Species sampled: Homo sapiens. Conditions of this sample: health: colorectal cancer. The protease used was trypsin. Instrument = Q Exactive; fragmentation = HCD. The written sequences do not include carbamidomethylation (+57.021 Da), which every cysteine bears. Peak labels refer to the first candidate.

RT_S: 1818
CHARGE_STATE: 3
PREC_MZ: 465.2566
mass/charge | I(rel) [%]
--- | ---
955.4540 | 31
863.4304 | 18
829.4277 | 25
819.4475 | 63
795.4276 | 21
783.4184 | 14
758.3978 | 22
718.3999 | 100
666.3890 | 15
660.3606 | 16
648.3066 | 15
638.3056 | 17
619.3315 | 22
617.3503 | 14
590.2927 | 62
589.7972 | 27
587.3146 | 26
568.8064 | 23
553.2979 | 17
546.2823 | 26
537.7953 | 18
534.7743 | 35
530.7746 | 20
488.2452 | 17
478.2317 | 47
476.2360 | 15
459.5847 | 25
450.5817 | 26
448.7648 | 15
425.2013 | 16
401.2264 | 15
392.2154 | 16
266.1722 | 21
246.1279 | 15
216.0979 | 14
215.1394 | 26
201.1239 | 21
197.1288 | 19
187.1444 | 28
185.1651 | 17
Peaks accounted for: 266.17 y4++, 568.81 y9++, 488.25 b4+, 587.31 b5+ +V, 863.43 b7+ +FE, 401.23 y3-NH3+, 459.58 prec-NH3+++
Ranking:
#1 TRTEVFEISRR 90%
Molecular formula: C59H100N20O19; Calculated mass: 1392.7474 Da; Share of listed intensity explained: 15%; Backbone bonds with an ion: 4 of 10; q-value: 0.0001; Protein: Platelet-derived growth factor subunit B (PDGFB, P01127); Residues: 99-109; Protein's organism: Homo sapiens; Observed mass: 1392.748 Da; Residues whose order the peaks leave open: T1-R2, T3-E4, F6-E7, I8-R11